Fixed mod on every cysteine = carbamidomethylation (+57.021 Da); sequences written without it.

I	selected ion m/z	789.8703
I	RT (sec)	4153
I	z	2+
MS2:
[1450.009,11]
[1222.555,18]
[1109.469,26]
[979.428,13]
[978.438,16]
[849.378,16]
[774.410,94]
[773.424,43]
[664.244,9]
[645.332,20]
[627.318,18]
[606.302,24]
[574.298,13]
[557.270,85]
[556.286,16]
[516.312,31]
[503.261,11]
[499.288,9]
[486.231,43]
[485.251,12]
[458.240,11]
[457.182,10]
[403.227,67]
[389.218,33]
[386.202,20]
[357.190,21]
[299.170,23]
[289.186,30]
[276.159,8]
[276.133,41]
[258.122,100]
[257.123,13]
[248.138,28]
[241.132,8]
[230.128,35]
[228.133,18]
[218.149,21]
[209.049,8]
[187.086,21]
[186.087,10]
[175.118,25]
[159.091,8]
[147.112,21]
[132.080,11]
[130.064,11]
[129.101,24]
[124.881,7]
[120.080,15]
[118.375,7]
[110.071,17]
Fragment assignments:
mz,ion
159.09,imm W
175.12,y(1)
230.13,a(2)
258.12,b(2)
357.19,b(3)
606.30,y(5)
849.38,y(7)
978.44,y(8)
1109.47,y(9)
1222.56,y(10)
Top candidate: AWVLMEQDSNMVR
Conf.: secure
PTMs: none
Calculated mass: 1577.7330 Da
Error: -4.4 ppm
Bonds covered: 7 of 12
Protein: histidine kinase (NITMOv2_3271, A0A0K2GFN3)
Protein's organism: Nitrospira moscoviensis

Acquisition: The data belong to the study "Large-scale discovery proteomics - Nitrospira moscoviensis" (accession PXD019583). Species of origin: Nitrospira moscoviensis. Experimental condition: run type: fraction series; strain: M-1; genome: NZ_CP011801.1; material: cells; medium: NOB mineral salts medium with nitrite; setting: membrane bioreactor, steady state; extract: soluble protein fraction, high pH reversed-phase fractionated; fraction: high pH fraction 8. The digesting enzyme was trypsin. The experiment used Q Exactive as its mass spectrometer.